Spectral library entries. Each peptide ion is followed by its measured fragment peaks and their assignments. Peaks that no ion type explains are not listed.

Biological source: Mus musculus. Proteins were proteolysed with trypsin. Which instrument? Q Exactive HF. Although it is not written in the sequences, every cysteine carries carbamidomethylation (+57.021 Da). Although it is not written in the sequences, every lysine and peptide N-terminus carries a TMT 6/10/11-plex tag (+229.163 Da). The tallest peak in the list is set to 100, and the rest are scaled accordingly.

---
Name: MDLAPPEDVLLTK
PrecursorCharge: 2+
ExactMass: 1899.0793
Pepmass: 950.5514
mz: [476.239,589.323,660.360,230.171,439.183,477.324,376.276,590.408,1240.737,703.493,632.365,538.252,361.211,802.562,561.328,651.336,342.129,333.216,1143.687,1098.540,441.198,324.155,620.873,757.415,917.589,227.103,1197.605,1222.730,1046.638,554.285,195.113,102.056,1311.767,1310.688]
RelativeIntensity: [100,48,45,44,28,23,20,19,17,13,12,11,10,10,10,9,7,7,6,6,5,5,4,3,3,2,2,2,2,2,2,2,1,1]
ann: ["b2","b3","b4","tag ion","internal PPED","y2","y1","y3","y9","y4","a4","internal PPEDV","b1","y5","a3","internal PPEDVL","internal PED","a1","y8","b8","internal PEDV","internal PPE","y9++","b5","y6","internal PE","b9","y9-H2O","y7","internal PEDVL","internal PP","Imm-E","y10","b10"]
Confidence: 99%